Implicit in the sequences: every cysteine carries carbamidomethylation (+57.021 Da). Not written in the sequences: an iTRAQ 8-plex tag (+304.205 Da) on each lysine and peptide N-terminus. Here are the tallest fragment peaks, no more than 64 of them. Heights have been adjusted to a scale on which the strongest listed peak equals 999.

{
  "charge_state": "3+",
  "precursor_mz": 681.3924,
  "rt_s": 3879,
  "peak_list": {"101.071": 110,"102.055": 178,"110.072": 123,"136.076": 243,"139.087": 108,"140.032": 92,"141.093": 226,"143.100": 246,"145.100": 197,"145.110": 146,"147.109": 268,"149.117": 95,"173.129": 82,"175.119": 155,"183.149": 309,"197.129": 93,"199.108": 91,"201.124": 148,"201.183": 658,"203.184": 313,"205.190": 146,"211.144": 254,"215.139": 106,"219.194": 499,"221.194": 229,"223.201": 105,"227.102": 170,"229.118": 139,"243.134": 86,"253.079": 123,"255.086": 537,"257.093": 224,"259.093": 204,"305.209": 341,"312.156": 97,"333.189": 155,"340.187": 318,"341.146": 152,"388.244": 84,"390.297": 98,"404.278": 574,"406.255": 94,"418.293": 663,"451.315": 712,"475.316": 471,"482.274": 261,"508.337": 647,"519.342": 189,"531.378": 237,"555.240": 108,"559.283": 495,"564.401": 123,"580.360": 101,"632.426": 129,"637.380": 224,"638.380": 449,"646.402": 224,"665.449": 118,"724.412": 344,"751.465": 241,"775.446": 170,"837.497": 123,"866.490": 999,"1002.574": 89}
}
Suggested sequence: VAYLDPLELSEGK - 99%
Intensity explained: 35%; Cleavages seen: 10 of 12; Protein's organism: Homo sapiens; Neutral mass: 2041.155 Da; Order taken from the database: P6-E8
Assignments:
- 102.055: Imm-E
- 136.076: Imm-Y
- 340.187: int(PLE)
- 404.278: b1+
- 451.315: y1+
- 475.316: b2+
- 508.337: y2+
- 637.380: y3+
- 638.380: b3+
- 724.412: y4+
- 751.465: b4+
- 837.497: y5+
- 866.490: b5+

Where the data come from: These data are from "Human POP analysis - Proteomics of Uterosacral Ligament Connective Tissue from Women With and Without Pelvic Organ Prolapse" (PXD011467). The specimen is from Homo sapiens. The sample was digested using trypsin. Acquisition instrument: Q Exactive.